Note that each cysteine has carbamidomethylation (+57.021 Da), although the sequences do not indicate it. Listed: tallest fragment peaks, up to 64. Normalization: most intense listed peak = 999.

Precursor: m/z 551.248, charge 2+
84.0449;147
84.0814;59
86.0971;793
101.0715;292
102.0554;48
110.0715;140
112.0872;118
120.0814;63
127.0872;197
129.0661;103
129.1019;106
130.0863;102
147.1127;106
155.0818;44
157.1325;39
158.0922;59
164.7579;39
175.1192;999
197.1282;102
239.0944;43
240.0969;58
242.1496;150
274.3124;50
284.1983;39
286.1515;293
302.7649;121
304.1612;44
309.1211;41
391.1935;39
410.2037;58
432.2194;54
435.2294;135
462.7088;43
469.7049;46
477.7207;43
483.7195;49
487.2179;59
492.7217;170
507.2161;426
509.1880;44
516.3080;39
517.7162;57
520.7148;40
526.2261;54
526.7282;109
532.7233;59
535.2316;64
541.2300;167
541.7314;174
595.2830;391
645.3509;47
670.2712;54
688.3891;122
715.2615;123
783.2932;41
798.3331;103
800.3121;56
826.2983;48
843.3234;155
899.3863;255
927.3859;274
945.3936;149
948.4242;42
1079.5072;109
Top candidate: GALQDYQER with a sodium ion in place of a proton (+21.982 Da); the site is not settled
Est. probability: 90%
Other candidates: none found
Matched peaks:
84.0449;147 immonium E-H2O
84.0814;59 ?
86.0971;793 immonium L/I
101.0715;292 a2+
102.0554;48 immonium E
110.0715;140 ?
112.0872;118 immonium R-NH3
120.0814;63 ?
127.0872;197 ?
129.0661;103 b2+
129.1019;106 ?
130.0863;102 ?
147.1127;106 ?
155.0818;44 ?
157.1325;39 ?
158.0922;59 y1-NH3+
164.7579;39 ?
175.1192;999 y1+
197.1282;102 ?
239.0944;43 ?
240.0969;58 ?
242.1496;150 b3+
274.3124;50 ?
284.1983;39 ?
286.1515;293 y2-H2O+
302.7649;121 ?
304.1612;44 y2+
309.1211;41 ?
391.1935;39 ?
410.2037;58 ?
432.2194;54 y3+
435.2294;135 ?
462.7088;43 ?
469.7049;46 ?
477.7207;43 ?
483.7195;49 ?
487.2179;59 y7++
492.7217;170 ?
507.2161;426 b5+
509.1880;44 ?
516.3080;39 ?
517.7162;57 ?
520.7148;40 ?
526.2261;54 ?
526.7282;109 ?
532.7233;59 ?
535.2316;64 ?
541.2300;167 ?
541.7314;174 ?
595.2830;391 y4+
645.3509;47 ?
670.2712;54 b6+
688.3891;122 ?
715.2615;123 y5-NH3+
783.2932;41 ?
798.3331;103 b7+
800.3121;56 ?
826.2983;48 ?
843.3234;155 y6-NH3+
899.3863;255 a8+
927.3859;274 b8+
945.3936;149 ?
948.4242;42 ?
1079.5072;109 ?

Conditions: The sample analysed here came from Drosophila melanogaster. Experimental condition: material: flight muscle. Peptides were generated by digestion with trypsin. The fragmentation method was HCD, and the measurements were made on Q Exactive HF.